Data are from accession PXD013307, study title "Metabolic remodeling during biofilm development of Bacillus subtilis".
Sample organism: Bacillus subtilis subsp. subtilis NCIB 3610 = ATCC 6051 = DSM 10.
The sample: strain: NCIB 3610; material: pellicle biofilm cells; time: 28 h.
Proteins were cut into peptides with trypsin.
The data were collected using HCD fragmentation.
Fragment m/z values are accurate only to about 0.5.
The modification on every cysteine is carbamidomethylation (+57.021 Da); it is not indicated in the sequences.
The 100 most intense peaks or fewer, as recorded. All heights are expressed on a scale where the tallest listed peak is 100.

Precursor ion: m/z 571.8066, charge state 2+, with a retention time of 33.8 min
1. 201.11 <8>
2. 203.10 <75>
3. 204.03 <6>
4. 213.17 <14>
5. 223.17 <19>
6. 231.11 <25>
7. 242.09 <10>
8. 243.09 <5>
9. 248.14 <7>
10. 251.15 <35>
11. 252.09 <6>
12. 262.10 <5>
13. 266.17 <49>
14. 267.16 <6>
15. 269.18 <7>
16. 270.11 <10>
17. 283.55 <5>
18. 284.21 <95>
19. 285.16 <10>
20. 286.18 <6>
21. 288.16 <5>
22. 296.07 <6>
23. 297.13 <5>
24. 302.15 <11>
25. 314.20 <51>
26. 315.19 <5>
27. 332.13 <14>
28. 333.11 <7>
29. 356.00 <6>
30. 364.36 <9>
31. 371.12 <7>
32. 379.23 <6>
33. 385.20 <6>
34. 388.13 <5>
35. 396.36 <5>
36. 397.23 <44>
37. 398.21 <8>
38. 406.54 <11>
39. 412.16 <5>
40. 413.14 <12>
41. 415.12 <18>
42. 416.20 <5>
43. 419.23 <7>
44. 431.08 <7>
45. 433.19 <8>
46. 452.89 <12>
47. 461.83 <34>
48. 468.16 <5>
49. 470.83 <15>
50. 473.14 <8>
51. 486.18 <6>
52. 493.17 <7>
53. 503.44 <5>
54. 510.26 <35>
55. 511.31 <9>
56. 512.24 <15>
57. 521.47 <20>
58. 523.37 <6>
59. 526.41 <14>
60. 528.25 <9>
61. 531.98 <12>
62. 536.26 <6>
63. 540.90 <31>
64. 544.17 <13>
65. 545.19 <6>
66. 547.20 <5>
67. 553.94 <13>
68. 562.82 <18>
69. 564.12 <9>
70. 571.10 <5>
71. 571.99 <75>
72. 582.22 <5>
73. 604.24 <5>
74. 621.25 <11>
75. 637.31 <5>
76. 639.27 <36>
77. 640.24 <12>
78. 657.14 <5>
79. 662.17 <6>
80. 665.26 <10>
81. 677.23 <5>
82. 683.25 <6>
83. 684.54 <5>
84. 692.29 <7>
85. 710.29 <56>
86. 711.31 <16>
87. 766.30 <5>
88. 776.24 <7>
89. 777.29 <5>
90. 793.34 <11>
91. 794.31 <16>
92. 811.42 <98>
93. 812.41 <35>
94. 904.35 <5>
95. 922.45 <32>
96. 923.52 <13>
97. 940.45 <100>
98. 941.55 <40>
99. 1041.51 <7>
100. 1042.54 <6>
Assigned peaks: 284.21 = y(2) +HK, 397.23 = y(3) +L, 510.26 = y(4) +L, 639.27 = y(5) +E, 710.29 = y(6) +A, 811.42 = y(7) +T, 940.45 = y(8) +E, 470.83 = y(8) 2+, 1041.51 = y(9) +T, 521.47 = y(9) 2+, 203.10 = b(2) +TT, 332.13 = b(3) +E, 433.19 = b(4) +T, 266.17 = y(2)-H2O, 379.23 = y(3)-H2O, 692.29 = y(6)-H2O, 415.12 = b(4)-H2O, 486.18 = b(5)-H2O, 562.82 = parent-H2O 2+, 398.21 = y(3) M+1, 416.20 = b(4)-H2O M+1, 511.31 = y(4) M+1, 640.24 = y(5) M+1, 711.31 = y(6) M+1, 812.41 = y(7) M+1, 941.55 = y(8) M+1, 1042.54 = y(9) M+1
Likeliest peptide: TTETAELLHK (confident, 99%)
PTMs: none
Chemical formula: C49H83N13O18
Calculated monoisotopic mass: 1141.5979 Da
Explained intensity: 51%
Backbone bonds with an ion: 8 of 9
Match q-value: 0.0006
Source protein: UPF0478 protein YtxG (ytxG, P40779)
Position in protein: 52-61
Taxon: Bacillus subtilis
Precursor neutral mass: 1141.599 Da
Cleavage: one end was not made by the enzyme